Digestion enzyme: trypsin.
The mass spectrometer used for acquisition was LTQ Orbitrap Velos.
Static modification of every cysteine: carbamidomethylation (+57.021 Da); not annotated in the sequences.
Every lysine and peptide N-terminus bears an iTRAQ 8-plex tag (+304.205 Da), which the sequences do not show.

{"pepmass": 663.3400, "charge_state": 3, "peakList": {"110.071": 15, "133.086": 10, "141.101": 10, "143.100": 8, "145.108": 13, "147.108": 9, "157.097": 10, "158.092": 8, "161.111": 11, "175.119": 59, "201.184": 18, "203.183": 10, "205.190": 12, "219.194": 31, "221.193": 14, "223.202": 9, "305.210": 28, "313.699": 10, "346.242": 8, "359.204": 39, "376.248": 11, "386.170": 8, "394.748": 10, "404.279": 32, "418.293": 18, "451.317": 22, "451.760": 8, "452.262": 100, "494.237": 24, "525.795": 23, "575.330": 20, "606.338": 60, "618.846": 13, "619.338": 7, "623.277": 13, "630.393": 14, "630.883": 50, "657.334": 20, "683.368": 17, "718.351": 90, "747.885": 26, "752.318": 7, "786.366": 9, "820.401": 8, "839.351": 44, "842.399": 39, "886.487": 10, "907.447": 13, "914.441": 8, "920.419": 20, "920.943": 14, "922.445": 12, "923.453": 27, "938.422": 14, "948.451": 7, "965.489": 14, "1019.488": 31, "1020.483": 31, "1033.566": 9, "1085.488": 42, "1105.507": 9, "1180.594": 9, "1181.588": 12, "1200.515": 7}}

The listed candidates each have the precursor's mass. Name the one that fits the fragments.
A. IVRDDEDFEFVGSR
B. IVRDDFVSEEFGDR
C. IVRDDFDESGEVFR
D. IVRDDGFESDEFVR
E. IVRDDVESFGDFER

Answer: B, IVRDDFVSEEFGDR. For the b and y ions, the match counts are 7 for A, 17 for B, 9 for C, 7 for D and 9 for E.

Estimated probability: 99%
What each peak is: 175.119 [y1] | 494.237 [y4] | 623.277 [y5] | 752.318 [y6] | 839.351 [y7] | 938.422 [y8] | 1085.488 [y9] | 1200.515 [y10] | 418.293 [b1] | 394.748 [b4++] | 452.262 [b5++] | 525.795 [b6++] | 575.330 [b7++] | 618.846 [b8++] | 683.368 [b9++] | 747.885 [b10++] | 907.447 [b13++] | 158.092 [y1-NH3] | 886.487 [b5-NH3] | 1033.566 [b6-NH3] | 657.334 [parent-H2O+++] | 305.210 [whole tag]